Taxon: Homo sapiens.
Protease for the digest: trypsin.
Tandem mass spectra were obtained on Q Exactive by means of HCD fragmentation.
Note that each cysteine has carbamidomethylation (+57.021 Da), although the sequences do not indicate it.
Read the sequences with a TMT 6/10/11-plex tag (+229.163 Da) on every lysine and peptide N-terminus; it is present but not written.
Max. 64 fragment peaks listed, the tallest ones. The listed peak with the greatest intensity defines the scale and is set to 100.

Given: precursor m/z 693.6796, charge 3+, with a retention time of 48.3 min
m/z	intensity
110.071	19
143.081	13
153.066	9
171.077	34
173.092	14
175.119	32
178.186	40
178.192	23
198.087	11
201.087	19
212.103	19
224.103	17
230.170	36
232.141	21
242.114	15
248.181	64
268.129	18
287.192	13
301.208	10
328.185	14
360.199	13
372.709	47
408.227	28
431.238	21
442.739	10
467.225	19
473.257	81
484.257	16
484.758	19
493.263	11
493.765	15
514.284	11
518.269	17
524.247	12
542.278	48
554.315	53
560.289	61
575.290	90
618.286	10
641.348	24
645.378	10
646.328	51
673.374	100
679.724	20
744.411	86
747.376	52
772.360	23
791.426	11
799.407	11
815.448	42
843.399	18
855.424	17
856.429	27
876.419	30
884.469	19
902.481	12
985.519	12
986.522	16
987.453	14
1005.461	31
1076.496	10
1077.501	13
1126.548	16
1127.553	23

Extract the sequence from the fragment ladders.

With m/z 693.6796 and charge 3+, the precursor has a neutral mass of 2078.017 Da.

y-ion ladder, read starting at the C-terminus, from H2O plus a proton (19.018):
y1 175.119: +156.101 = R
y2 232.141: +57.022 = G
y3 360.199: +128.058 = Q
y4 431.238: +71.039 = A
y5 518.269: +87.031 = S
y6 575.290: +57.021 = G
y7 646.328: +71.038 = A
y8 747.376: +101.048 = T
y9 876.419: +129.043 = E
y10 1005.461: +129.042 = E
y11 1076.496: +71.035 = A
Beyond the last y ion, up to the whole peptide (MH+): 1002.53 = a gap (residues unknown)

Reading the b ions from the N-terminus, with a proton (1.007) as the start:
b1 301.208: +300.201 = A with the terminal +229.16
b3 473.257: +172.049 = a gap (could be D + G, in either order)
b4 560.289: +87.032 = S
b5 673.374: +113.085 = L/I
b6 744.411: +71.037 = A
b7 815.448: +71.037 = A
b8 902.481: +87.033 = S

Joining the ladders at b 902.481 and y 1076.496: 101.05 = T

Sequence with mass gaps: A[gap 172.049]SLAASTAEETAGSAQGR. Any L could be I.

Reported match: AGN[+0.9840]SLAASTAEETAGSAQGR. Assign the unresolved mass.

172.049: GN[+0.9840], 172.048 by calculation
Whole peptide: calculated 2078.008 Da, measured 2078.017.

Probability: 98%
What each peak is:
* 143.081 = AA internal
* 173.092 = TA internal
* 175.119 = y1
* 201.087 = AE internal
* 230.170 = cleaved tag
* 232.141 = y2
* 301.208 = b1
* 360.199 = y3
* 431.238 = y4
* 473.257 = b3
* 518.269 = y5
* 542.278 = b4-H2O
* 560.289 = b4
* 575.290 = y6
* 645.378 = a5
* 646.328 = y7
* 673.374 = b5
* 744.411 = b6
* 747.376 = y8
* 815.448 = b7
* 876.419 = y9
* 884.469 = b8-H2O
* 902.481 = b8
* 985.519 = b9-H2O
* 987.453 = y10-H2O
* 1005.461 = y10
* 1076.496 = y11